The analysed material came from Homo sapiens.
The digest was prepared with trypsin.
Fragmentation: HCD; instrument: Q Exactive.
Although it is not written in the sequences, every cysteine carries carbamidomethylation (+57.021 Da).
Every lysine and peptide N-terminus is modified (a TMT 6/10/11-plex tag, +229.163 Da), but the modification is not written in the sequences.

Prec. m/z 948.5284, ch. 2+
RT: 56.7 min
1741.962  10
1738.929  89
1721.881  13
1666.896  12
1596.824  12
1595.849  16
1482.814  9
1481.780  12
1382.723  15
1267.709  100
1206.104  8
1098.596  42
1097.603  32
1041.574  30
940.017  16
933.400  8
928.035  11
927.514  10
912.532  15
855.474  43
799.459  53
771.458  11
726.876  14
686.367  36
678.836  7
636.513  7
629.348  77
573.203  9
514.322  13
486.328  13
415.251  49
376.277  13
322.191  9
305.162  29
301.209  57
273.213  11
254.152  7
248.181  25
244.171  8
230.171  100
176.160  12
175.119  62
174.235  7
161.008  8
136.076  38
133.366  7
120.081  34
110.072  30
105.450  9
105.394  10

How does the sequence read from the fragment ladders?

Taking the precursor at m/z 948.5284 with its charge of 2+, we get a neutral mass of 1895.042 Da.

Start at 19.018 (water plus a proton) and follow the y series from the C-terminus:
y1 175.119: +156.101 = R
y2 322.191: +147.072 = F
y? 855.474: +533.283 = a gap (residues unknown)
y? 1097.603: +242.129 = a gap that may be E + L/I (this step gives no order)
y? 1267.709: +170.106 = a gap that may be A + V, or G + L/I (this step gives no order)
y? 1382.723: +115.014 = D
y? 1595.849: +213.126 = a gap that may be G + R, or N + V (this step gives no order)
How far from the last y ion to MH+? 300.20 = A with the terminal +229.16

b series, N-terminal residue first, counted from a proton (1.007):
b1 301.209: +300.202 = A with the terminal +229.16
b2 415.251: +114.042 = N
b3 514.322: +99.071 = V
b4 629.348: +115.026 = D
b5 686.367: +57.019 = G
b6 799.459: +113.092 = L/I
b7 912.532: +113.073 = L/I
b8 1041.574: +129.042 = E
b9 1098.596: +57.022 = G

b 1098.596 plus y 322.191 differs from the neutral mass plus two protons by 476.27 = a gap (residues unknown)

Together the steps give ANVDGLLEG<476.27>FR, with each open stretch written as its mass. L is written for L/I.

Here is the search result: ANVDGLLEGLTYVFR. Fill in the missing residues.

Gap 476.27 -> LTYV (476.263)
Total: 1895.036 Da calculated, 1895.042 Da from the precursor.

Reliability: secure
Identified fragments:
175.119 → y_1
322.191 → y_2
855.474 → y_7
1097.603 → y_9
1267.709 → y_11
1382.723 → y_12
1595.849 → y_14
301.209 → b_1
415.251 → b_2
514.322 → b_3
629.348 → b_4
686.367 → b_5
799.459 → b_6
912.532 → b_7
1041.574 → b_8
1098.596 → b_9
305.162 → y_2-17
273.213 → a_1
486.328 → a_3
771.458 → a_6
940.017 → precursor-17^2
120.081 → imm(F)
136.076 → imm(Y)
230.171 → tag ion